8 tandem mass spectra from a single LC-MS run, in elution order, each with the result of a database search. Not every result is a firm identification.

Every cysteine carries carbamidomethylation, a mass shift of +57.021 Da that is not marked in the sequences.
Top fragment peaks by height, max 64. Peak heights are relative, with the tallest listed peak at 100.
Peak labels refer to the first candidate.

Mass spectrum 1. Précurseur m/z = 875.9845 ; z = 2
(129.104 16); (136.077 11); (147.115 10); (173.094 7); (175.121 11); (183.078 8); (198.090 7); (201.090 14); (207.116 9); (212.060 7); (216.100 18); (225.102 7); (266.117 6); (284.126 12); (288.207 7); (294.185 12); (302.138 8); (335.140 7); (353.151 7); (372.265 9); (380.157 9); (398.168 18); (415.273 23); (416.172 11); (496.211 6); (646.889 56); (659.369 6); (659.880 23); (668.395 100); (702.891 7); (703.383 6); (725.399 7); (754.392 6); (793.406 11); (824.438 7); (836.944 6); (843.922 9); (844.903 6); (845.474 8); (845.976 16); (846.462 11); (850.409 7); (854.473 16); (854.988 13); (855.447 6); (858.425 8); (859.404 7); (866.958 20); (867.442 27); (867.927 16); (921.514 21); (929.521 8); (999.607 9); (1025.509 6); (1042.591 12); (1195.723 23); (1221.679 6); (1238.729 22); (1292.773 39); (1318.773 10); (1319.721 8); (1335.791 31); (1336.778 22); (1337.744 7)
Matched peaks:
147.115	y1 +K
415.273	y3 +PK[Carbamyl]
929.521	y7
1238.729	y10 +PVI
1335.791	y11 +P
668.395	y11²⁺
201.090	b2 +EA
302.138	b3 +T
129.104	y1-H2O
659.880	y11-NH3²⁺
183.078	b2-H2O
284.126	b3-H2O
398.168	b4-H2O
496.211	b5-NH3
173.094	a2
294.185	internal PPV
Best hit: EATNPPVIQEEKPK[Carbamyl]K
Probability: 0.60
Runners-up: EATNPPVIQEEK[Carbamyl]PKK (0.25)
From protein: Protein disulfide-isomerase A3 (PDIA3, P30101) | Taxon: Homo sapiens

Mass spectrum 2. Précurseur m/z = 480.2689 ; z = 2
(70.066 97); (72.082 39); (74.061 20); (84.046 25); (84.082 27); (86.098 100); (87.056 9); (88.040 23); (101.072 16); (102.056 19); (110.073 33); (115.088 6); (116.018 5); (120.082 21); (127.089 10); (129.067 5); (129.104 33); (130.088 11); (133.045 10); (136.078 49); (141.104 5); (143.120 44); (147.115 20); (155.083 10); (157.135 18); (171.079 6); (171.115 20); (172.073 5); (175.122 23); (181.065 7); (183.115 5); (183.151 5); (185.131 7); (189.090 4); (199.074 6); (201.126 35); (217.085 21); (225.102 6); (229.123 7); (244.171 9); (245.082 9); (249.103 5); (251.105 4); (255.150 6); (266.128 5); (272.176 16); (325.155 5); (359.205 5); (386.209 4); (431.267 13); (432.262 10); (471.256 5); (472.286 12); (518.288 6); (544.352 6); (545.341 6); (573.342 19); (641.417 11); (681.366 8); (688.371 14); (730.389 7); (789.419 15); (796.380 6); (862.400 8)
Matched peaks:
175.122	y1 +R
272.176	y2 +P
573.342	y5 +TTV
688.371	y6 +D
789.419	y7 +T
171.115	b2 +GL
255.150	y2-NH3
386.209	y7-H2O²⁺
143.120	a2
244.171	a3
183.115	internal TV-H2O
189.090	internal TD-CO
199.074	internal TD-H2O
201.126	internal TV
217.085	internal TD
70.066	imm(P)
72.082	imm(V)
74.061	imm(T)
86.098	imm(L/I)
88.040	imm(D)
Best hit: GLTDTTVPR
Probability: 0.90
Runners-up: none found
Formula: C40H70N12O15 | Theoretical neutral mass: 958.5084 Da | From protein: Small ribosomal subunit protein eS6 (RPS6, P62753) | Taxon: Homo sapiens | Termini: one end was not made by the enzyme

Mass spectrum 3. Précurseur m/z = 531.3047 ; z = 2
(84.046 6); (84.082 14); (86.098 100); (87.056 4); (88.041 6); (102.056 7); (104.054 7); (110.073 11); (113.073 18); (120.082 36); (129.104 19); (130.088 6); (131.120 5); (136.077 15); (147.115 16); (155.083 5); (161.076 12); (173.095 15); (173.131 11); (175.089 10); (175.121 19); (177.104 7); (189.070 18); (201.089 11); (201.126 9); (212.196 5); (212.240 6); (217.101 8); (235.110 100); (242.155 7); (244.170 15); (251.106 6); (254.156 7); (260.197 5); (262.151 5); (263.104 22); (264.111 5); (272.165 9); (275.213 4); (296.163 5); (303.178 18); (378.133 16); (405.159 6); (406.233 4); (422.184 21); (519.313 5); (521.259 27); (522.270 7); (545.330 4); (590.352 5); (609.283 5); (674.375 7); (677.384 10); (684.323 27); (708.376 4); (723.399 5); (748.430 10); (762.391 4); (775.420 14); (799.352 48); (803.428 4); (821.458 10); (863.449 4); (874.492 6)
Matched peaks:
147.115	y1 +K
406.233	y4 +AST
519.313	y5 +I
590.352	y6 +A
677.384	y7 +S
748.430	y8 +A
201.089	b2 +EA
129.104	y1-H2O
130.088	y1-NH3
296.163	b3-H2O
102.056	a1
173.095	a2
272.165	internal LAS
84.046	imm(E-H2O)
84.082	imm(K-NH3)
86.098	imm(L/I)
Best hit: EALASAIASTK
Probability: 0.95
Runners-up: none found
Formula: C45H80N12O17 | Theoretical neutral mass: 1060.5764 Da | From protein: Armadillo repeat-containing protein 1 (ARMC1, Q9NVT9) | Taxon: Homo sapiens | Termini: one end was not made by the enzyme

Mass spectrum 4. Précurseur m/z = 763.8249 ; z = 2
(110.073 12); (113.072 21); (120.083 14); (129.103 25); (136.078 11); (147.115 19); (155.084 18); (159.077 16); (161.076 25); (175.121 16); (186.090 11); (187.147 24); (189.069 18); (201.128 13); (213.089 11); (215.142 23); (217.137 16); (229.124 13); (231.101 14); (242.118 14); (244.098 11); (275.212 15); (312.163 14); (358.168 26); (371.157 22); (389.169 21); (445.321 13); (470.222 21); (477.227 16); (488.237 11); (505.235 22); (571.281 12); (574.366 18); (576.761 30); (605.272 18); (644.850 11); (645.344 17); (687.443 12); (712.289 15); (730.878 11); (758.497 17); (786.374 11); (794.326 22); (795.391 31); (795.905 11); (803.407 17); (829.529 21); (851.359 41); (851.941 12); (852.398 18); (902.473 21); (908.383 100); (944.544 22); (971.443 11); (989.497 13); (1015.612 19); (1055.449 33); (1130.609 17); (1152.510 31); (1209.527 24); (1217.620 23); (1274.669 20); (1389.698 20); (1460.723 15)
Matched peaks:
175.121	y1 +R
477.227	y4 +NMG
794.326	y7 +GME
851.359	y8 +G
908.383	y9 +G
1055.449	y10 +F
1152.510	y11 +P
576.761	y11²⁺
1209.527	y12 +G
605.272	y12²⁺
189.069	b2 +GM
161.076	a2
120.083	imm(F)
Best hit: GMEGPFGGGMENMGR
Probability: 0.99
Runners-up: none found
Formula: C61H95N19O21S3 | Theoretical neutral mass: 1525.6112 Da | From protein: Heterogeneous nuclear ribonucleoprotein M (HNRNPM, P52272) | Taxon: Homo sapiens | Termini: one end was not made by the enzyme

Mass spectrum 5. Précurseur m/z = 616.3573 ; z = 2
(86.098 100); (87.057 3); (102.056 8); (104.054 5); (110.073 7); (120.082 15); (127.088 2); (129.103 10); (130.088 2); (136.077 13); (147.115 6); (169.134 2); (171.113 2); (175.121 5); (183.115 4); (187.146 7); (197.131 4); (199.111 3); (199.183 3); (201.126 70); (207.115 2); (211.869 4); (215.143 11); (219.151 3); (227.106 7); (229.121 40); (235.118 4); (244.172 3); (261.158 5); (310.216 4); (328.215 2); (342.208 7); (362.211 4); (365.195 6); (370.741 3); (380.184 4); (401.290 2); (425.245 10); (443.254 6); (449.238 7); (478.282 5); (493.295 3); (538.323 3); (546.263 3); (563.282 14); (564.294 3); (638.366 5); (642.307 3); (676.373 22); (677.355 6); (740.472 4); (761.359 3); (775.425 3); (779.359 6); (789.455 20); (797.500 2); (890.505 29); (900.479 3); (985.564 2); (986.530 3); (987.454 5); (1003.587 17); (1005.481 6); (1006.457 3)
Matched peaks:
147.115	y1 +K
261.158	y2 +N
362.211	y3 +T
449.238	y4 +S
563.282	y5 +N
676.373	y6 +L
789.455	y7 +L
890.505	y8 +T
1003.587	y9 +L
229.121	b2 +DI
342.208	b3 +L
443.254	b4 +T
129.103	y1-H2O
130.088	y1-NH3
546.263	y5-NH3
985.564	y9-H2O
493.295	y9-H2O²⁺
425.245	b4-H2O
538.323	b5-H2O
201.126	a2
187.146	internal LT-CO
197.131	internal LT-H2O
215.143	internal LT
86.098	imm(L/I)
87.057	imm(N)
Best hit: DILTLLNSTNK
Probability: 0.99
Runners-up: none found
Formula: C53H94N14O19 | Theoretical neutral mass: 1230.6820 Da | From protein: Spectrin alpha chain, non-erythrocytic 1 (SPTAN1, Q13813) | Taxon: Homo sapiens | Termini: one end was not made by the enzyme

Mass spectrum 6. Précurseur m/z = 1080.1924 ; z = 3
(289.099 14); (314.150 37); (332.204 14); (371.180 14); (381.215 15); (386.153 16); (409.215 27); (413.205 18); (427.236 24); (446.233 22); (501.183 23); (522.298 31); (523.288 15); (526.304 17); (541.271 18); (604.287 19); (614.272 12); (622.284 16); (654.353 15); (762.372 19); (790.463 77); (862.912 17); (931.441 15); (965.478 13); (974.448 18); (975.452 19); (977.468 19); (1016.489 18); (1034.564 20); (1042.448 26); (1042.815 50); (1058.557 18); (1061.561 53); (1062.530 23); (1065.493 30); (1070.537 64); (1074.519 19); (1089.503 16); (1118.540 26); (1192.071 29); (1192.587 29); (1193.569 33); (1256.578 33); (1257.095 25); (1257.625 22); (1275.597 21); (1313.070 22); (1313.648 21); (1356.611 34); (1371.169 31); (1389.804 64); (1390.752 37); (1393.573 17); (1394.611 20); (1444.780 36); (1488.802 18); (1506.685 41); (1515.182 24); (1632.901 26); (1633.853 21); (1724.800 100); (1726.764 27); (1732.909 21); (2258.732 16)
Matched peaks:
1065.493	y9
1356.611	y12 +YGA
1724.800	y16
862.912	y16²⁺
931.441	y17²⁺ +H
1118.540	y20²⁺ +VQF
1192.071	y21²⁺ +F
1256.578	y22²⁺ +E
371.180	b3 +LPC
614.272	b5 +QD
1074.519	precursor-NH3³⁺
Best hit: LPCQDLEFVQFHPTGIYGAGCLITEGCR
Probability: 0.90
Runners-up: none found
Formula: C142H216N38O43S3 | Theoretical neutral mass: 3237.5046 Da | From protein: Succinate dehydrogenase [ubiquinone] flavoprotein subunit, mitochondrial (SDHA, P31040) | Taxon: Homo sapiens | Termini: one end was not made by the enzyme

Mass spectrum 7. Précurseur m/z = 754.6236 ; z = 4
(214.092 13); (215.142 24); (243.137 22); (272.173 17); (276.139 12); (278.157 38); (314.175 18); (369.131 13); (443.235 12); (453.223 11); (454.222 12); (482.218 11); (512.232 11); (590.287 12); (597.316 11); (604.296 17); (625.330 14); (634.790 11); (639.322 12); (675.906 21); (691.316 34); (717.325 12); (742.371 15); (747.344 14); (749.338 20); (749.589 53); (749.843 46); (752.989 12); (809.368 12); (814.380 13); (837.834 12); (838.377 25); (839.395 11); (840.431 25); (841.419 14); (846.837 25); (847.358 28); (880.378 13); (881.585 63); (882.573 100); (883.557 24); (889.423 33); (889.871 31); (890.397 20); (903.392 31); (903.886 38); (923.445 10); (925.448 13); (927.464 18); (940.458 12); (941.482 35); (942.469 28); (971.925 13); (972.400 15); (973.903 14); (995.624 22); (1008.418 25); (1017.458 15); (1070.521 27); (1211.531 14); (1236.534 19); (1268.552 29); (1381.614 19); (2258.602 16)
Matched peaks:
691.316	y5
838.377	y6 +F
1211.531	y9 +NQM
1268.552	y10 +G
1381.614	y11 +L
243.137	b2 +LE
717.325	b13-NH3²⁺
215.142	a2
Best hit: LEMNLMHAPQVADAILGNQMFTHYDR
Probability: 0.60
Runners-up: none found

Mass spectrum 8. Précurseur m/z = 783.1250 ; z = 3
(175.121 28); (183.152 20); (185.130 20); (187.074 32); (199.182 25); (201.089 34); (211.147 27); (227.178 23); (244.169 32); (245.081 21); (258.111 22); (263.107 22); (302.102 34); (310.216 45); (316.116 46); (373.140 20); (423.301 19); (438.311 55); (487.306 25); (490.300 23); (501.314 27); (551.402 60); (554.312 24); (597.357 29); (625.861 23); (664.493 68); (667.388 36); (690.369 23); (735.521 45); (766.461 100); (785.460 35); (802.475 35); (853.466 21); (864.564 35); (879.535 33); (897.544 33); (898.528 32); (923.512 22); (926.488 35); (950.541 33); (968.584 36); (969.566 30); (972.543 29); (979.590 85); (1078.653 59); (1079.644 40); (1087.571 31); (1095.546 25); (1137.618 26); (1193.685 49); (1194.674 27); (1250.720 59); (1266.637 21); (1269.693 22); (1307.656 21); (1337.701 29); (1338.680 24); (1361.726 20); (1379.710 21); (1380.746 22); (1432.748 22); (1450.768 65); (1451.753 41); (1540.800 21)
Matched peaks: no ion series assigned
Best hit: not identified

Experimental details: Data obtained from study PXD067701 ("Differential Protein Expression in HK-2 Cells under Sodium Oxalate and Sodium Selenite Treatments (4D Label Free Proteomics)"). The sample is from Homo sapiens. Enzyme used for proteolysis: trypsin. These are HCD spectra acquired on Q Exactive.